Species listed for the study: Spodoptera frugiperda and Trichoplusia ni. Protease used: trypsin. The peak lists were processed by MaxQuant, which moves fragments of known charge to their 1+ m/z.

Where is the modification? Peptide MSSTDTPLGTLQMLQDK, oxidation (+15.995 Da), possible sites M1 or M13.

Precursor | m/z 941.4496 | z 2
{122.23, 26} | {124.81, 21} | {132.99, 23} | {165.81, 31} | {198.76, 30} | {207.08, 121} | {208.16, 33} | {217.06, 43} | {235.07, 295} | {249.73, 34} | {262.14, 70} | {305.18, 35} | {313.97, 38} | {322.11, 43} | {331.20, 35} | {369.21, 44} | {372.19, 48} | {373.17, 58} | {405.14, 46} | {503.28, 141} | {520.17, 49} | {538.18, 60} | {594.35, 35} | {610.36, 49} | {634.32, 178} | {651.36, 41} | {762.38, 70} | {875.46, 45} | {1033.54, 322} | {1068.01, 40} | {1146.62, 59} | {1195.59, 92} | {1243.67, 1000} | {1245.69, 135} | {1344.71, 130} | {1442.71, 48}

The position is M1, as in M[+15.9949]SSTDTPLGTLQMLQDK. What is seen for b2 at 235.07, y9 at 1033.54 and y11 at 1243.67 fits M1 and does not fit M13.

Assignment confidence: very high
Identified fragments:
mz,ion
262.14,y2
503.28,y4
634.32,y5
762.38,y6
875.46,y7
1033.54,y9
1146.62,y10
1243.67,y11
1344.71,y12
235.07,b2
322.11,b3
538.18,b5
372.19,y3-18
373.17,y3-17
1442.71,y13-17
217.06,b2-18
405.14,b4-18
520.17,b5-18
207.08,a2
369.21,TPLG internal
610.36,PLGTLQ internal